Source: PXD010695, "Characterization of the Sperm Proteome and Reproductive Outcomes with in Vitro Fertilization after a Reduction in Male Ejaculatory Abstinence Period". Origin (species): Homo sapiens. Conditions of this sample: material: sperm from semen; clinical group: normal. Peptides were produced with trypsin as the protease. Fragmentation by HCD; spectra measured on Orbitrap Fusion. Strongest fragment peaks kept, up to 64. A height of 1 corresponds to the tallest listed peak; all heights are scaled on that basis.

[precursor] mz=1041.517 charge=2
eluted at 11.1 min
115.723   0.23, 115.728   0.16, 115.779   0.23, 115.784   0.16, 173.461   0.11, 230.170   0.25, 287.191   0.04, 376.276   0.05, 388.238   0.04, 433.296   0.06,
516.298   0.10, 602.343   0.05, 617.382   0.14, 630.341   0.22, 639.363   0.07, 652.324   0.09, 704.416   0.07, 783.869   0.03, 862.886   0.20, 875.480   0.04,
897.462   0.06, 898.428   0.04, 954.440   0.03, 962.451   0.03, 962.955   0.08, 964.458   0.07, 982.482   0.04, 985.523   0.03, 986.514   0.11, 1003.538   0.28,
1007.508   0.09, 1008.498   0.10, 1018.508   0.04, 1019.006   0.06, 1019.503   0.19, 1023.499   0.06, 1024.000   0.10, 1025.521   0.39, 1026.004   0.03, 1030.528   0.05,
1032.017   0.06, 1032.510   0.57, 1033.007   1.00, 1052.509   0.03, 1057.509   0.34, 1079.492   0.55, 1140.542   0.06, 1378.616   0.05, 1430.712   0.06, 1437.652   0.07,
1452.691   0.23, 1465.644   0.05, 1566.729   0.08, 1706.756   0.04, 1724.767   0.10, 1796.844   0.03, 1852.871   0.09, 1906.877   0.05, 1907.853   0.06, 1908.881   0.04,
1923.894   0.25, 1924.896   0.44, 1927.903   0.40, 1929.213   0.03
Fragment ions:
ion	m/z
y_1	376.276
y_2	433.296
y_4	617.382
y_5	704.416
y_7	875.480
y_8	1003.538
y_9	1140.542
y_12	1452.691
y_13	1566.729
y_13^2	783.869
y_15^2	898.428
b_1	287.191
b_2	388.238
b_3	516.298
b_4	630.341
b_8	1079.492
b_11	1378.616
b_12	1465.644
b_15	1706.756
y_8-18	985.523
y_8-17	986.514
a_4	602.343
a_12	1437.652
prec-18^2	1032.510
prec-17^2	1033.007
whole tag	230.170
Best hit: (tmt)-GTQNPSQDQGNSPSGK(tmt) with a sodium ion in place of a proton (+21.982 Da) (unlocalised) (0.90)